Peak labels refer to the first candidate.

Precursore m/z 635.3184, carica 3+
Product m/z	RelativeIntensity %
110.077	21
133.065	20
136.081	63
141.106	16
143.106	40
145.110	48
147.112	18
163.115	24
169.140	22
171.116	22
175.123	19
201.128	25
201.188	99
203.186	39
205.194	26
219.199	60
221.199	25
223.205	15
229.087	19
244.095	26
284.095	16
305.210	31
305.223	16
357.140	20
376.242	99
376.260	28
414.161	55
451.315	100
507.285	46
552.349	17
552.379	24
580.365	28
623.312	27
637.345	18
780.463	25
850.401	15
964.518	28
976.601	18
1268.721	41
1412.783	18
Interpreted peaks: 305.210: cleaved tag, 357.140: b3, 414.161: b4, 451.315: y1, 780.463: y4, 976.601: y6
Interpretation: [Acetyl]-ADQGLEGSQPVDLTK[iTRAQ8plex] (very likely)
Source protein: TATA-box-binding protein (Ahy_B08g089808, A0A444XYW2); Observed mass: 1902.933 Da; Order taken from the database: A1-Q3, L5-Q9, P10-V11, D12-T14

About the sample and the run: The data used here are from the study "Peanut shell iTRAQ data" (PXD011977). The biological source of the sample is Arachis hypogaea. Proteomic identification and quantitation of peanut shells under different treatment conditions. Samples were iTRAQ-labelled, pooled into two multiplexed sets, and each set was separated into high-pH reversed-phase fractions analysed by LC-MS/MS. Experimental condition: run type: fraction series; material: shell; extract: high-pH reversed-phase peptide fraction; itraq channels: mixed treatment conditions. Proteins were cut into peptides with trypsin. The measurements were made on TripleTOF 5600.